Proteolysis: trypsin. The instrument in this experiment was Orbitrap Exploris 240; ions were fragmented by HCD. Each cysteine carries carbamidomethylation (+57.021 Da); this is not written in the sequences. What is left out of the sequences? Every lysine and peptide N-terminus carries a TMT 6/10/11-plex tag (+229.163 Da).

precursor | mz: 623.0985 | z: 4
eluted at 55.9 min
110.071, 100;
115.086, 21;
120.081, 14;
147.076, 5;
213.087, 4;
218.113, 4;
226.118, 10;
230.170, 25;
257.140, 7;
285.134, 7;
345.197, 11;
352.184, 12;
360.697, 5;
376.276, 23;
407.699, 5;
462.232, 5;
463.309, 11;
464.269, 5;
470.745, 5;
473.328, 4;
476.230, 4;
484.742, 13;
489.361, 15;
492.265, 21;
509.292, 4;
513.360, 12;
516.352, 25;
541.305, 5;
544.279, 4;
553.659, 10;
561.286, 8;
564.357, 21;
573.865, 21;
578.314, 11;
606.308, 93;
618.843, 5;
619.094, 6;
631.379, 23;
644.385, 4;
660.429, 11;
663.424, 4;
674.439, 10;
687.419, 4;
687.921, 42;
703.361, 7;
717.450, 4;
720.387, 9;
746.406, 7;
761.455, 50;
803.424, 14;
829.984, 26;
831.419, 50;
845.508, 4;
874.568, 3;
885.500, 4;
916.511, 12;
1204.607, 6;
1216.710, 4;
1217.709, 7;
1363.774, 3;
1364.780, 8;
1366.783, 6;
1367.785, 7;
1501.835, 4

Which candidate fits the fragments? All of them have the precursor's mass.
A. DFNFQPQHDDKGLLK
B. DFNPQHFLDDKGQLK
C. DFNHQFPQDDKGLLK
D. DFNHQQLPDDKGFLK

The answer is B, DFNPQHFLDDKGQLK. Ion matches (b and y): 5 for A, 16 for B, 6 for C and 5 for D.

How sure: 99%
Fragment ions: 110.071 is imm(H); 120.081 is imm(F); 226.118 is PQ internal; 230.170 is cleaved tag; 257.140 is HF-CO internal; 285.134 is HF internal; 345.197 is b1+; 376.276 is y1+; 464.269 is a2+; 476.230 is b6-NH3++; 484.742 is b6++; 489.361 is y2+; 492.265 is b2+; 516.352 is y5++; 553.659 is y10+++; 573.865 is y6++; 578.314 is a3+; 606.308 is b3+; 618.843 is prec-NH3++++; 619.094 is prec-NH3++++ isotope; 631.379 is y7++; 674.439 is y4+; 687.921 is y8++; 703.361 is b4+; 761.455 is y9++; 803.424 is a5+; 829.984 is y10++; 831.419 is b5+; 885.500 is y11-NH3++